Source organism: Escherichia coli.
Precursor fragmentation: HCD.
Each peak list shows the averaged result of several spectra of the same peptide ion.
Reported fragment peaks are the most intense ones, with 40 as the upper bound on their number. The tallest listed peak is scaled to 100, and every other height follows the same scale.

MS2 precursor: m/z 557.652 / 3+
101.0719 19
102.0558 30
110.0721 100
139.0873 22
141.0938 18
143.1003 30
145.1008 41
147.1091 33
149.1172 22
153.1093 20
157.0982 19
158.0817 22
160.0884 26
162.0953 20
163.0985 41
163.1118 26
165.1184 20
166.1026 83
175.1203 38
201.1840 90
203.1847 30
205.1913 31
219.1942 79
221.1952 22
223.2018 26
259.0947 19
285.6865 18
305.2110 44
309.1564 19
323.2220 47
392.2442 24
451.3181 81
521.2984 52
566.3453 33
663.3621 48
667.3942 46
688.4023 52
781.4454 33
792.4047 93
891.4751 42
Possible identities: {"[iTRAQ8plex]-SVGDEVITDK[iTRAQ8plex]": 0.99}
Modifications: an iTRAQ 8-plex tag on the N-terminus and an iTRAQ 8-plex tag on K10 | Calculated monoisotopic mass: 1669.9348 Da | Bonds covered: 7 of 9
Marked peaks:
101.0719 19 ?
102.0558 30 immonium E
110.0721 100 ?
139.0873 22 ?
141.0938 18 ?
143.1003 30 ?
145.1008 41 ?
147.1091 33 ?
149.1172 22 ?
153.1093 20 ?
157.0982 19 ?
158.0817 22 ?
160.0884 26 ?
162.0953 20 ?
163.0985 41 ?
163.1118 26 ?
165.1184 20 ?
166.1026 83 ?
175.1203 38 ?
201.1840 90 ?
203.1847 30 ?
205.1913 31 ?
219.1942 79 ?
221.1952 22 ?
223.2018 26 ?
259.0947 19 ?
285.6865 18 ?
305.2110 44 intact tag
309.1564 19 ?
323.2220 47 ?
392.2442 24 b1
451.3181 81 y1
521.2984 52 ?
566.3453 33 y2
663.3621 48 b4
667.3942 46 y3
688.4023 52 ?
781.4454 33 ?
792.4047 93 b5
891.4751 42 b6